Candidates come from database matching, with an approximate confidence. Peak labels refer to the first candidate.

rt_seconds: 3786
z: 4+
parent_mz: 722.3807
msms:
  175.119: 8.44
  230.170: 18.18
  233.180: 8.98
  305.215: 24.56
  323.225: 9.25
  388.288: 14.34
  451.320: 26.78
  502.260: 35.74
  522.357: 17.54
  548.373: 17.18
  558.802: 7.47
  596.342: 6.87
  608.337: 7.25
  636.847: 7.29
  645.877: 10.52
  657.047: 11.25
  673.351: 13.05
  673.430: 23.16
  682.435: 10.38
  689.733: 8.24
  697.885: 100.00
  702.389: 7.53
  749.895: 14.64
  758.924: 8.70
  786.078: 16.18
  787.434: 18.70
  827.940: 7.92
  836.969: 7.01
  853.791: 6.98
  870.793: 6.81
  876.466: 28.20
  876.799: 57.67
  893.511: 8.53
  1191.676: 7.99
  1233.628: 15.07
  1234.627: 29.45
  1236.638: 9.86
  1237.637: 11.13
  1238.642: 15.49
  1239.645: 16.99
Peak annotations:
y1 +K(tmtpro) 451.320
y9 1191.676
y9^2 596.342
y10^2 +V 645.877
y12^2 +PE 758.924
y13^2 +G 787.434
y14^2 +V 836.969
y15^2 +L 893.511
b7-H3PO4^2 502.260
b8-H3PO4^2 558.802
b9-H3PO4^2 608.337
b10-H3PO4^2 636.847
b12-H3PO4^2 749.895
b14-H3PO4^2 827.940
parent-H3PO4^4 697.885
intact tag 305.215
Interpretation: (tmtpro)-S(ph)AASREDLVGPEVGASPQSGRK(tmtpro) 60%; else (tmtpro)-SAAS(ph)REDLVGPEVGASPQSGRK(tmtpro) 30%
Positional isomers that this scan does not fully resolve.
Source protein: Ras-specific guanine nucleotide-releasing factor RalGPS2 (RALGPS2, Q86X27); Residues: 293-314

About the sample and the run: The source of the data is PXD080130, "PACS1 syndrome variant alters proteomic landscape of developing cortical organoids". Taxonomy: Homo sapiens. The sample: material: cortical organoids. Cleaved with trypsin. Fragmentation by HCD; spectra measured on Orbitrap Fusion Lumos.